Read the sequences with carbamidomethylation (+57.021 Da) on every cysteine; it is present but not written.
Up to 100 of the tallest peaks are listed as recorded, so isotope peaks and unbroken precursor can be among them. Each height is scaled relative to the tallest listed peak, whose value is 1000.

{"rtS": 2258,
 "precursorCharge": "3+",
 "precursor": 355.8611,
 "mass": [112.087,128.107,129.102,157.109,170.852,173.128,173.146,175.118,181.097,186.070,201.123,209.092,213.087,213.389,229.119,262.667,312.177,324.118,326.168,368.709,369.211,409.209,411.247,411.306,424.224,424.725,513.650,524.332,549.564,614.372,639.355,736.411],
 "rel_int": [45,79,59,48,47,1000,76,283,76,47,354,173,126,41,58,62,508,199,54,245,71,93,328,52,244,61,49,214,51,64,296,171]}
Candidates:
1. TVEPDLVHR | firm, 99%
Modified residues: none; Calculated mass: 1064.5615 Da; Bond coverage: 7 of 8; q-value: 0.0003; Protein: Maestro heat-like repeat-containing protein family member 1 (RvY_08275-1, A0A1D1V592); Protein positions: 639-647; Protein's organism: Ramazzottius varieornatus; Observed mass: 1064.561 Da; Order not shown by the fragments: T1-V2
Peak assignments:
y1	175.118
y2	312.177
y3	411.247
y4	524.332
y4++	262.667
y5	639.355
y6	736.411
y6++	368.709
b2	201.123
y1-H2O	157.109
y7-H2O++	424.224
b4-H2O	409.209
a2	173.128
int(PD)	213.087
int(VE)	229.119
imm(R-NH3)	112.087
y6++ 13C	369.211
y7-H2O++ 13C	424.725

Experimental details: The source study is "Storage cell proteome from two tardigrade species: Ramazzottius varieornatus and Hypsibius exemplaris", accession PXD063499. The study's record names Ramazzottius varieornatus and Hypsibius exemplaris. The sample: material: storage cells; treatment: starved 48 h. The digest was prepared with trypsin. The peptide ions were fragmented by HCD; the mass spectrometer was Orbitrap Exploris 480.